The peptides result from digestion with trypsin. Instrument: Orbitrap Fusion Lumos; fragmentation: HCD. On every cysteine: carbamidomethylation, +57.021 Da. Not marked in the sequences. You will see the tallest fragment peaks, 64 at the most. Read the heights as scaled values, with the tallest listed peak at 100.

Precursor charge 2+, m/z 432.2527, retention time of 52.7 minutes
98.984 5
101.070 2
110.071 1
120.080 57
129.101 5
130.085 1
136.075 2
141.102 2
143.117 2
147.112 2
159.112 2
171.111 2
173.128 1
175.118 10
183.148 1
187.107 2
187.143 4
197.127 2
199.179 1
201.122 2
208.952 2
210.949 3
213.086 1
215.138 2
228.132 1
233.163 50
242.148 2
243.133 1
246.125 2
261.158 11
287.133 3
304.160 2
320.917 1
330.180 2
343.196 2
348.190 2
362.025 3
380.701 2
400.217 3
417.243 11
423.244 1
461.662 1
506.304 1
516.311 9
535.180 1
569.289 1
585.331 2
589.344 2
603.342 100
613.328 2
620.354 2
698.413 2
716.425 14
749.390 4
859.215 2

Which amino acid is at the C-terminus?
That is arginine (R).

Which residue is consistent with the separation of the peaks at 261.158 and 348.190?
That is a gap of 87.032, so it matches serine (S) (residue mass 87.032).

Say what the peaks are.
120.080: imm(F) | 159.112: internal SV-CO | 173.128: internal LS-CO | 175.118: y1 | 187.107: internal SV | 201.122: internal LS | 215.138: internal LE-CO | 233.163: a2 | 243.133: internal LE | 261.158: b2 | 287.133: y2-NH3 | 304.160: y2 | 330.180: b3-H2O | 348.190: b3 | 400.217: y3-NH3 | 417.243: y3 | 423.244: parent-H2O++ | 516.311: y4 | 585.331: y5-H2O | 603.342: y5 | 698.413: y6-H2O | 716.425: y6

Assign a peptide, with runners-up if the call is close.
FLSVLER
Probability correct: 99%

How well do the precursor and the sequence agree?
Calculated m/z 432.2529 implies an error of -0.5 ppm.

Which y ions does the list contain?
y1, y2, y3, y4, y5 and y6.

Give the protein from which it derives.
Epoxide hydrolase 1 (EPHX1, P07099), residues 448 to 454.